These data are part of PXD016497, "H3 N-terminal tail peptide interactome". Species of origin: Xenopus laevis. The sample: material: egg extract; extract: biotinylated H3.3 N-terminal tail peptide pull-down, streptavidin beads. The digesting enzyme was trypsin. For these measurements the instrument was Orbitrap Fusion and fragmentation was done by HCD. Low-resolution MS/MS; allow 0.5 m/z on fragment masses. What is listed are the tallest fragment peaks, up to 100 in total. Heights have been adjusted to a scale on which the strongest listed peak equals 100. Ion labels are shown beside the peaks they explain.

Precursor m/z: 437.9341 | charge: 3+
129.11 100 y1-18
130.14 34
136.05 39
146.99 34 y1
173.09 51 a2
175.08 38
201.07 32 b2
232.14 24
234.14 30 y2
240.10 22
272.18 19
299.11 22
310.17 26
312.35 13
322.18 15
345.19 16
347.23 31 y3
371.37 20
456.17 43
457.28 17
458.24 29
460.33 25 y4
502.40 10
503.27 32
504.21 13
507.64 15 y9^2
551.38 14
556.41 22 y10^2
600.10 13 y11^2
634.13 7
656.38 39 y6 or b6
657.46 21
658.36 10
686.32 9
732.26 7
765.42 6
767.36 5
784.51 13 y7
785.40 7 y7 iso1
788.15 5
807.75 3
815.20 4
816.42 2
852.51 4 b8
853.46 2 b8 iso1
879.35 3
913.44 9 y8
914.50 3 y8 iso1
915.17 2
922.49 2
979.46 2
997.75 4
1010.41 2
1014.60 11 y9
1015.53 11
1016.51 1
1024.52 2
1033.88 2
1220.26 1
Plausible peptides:
#1 LSPTEKPVLLSK (prob. 99%)
Modified residues: none
Chemical formula: C60H106N14O18
Monoisotopic mass: 1310.7810 Da
Precursor mass error: -0.4 ppm
Share of listed intensity explained: 44%
Bond coverage: 9 of 11
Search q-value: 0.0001
Measured neutral mass: 1310.780 Da